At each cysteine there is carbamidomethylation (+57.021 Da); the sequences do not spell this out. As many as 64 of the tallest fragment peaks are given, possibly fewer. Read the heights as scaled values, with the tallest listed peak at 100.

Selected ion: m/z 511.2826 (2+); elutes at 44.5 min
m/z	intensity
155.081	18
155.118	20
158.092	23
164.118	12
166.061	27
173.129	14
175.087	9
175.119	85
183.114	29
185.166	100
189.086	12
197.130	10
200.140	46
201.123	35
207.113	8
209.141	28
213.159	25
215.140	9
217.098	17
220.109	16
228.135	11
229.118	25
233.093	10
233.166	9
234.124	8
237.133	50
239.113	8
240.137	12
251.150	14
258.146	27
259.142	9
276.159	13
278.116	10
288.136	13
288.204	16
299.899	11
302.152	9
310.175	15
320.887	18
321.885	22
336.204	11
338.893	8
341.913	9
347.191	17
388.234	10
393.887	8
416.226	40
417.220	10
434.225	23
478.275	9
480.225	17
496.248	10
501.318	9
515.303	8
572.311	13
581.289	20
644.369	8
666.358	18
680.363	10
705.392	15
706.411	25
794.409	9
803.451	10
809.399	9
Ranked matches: {"LVEVFSAEK": "99%"}
Modifications: none | Formula: C47H76N10O15 | Monoisotopic mass: 1020.5492 Da | Bonds covered: 5 of 8 | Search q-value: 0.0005 | Measured neutral mass: 1020.551 Da | Order not fixed by the main ion series: L1-V2, A7-K9
Ions assigned: a2 (185.166) | y2-H2O (258.146) | b2 (213.159) | y4 (434.225) | y5 (581.289) | y3 (347.191) | y6 (680.363) | y7 (809.399)

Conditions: Sample organism: Homo sapiens. Chorionic villi homogenized in SDS or urea-thiourea buffer; SDS removed by 1DE-gel concentration then in-gel trypsin digestion, or in-solution digestion; nanoLC C18, Q Exactive HF-X, HCD top 20. Experimental condition: material: chorionic villus. Enzymatic digestion was performed using trypsin.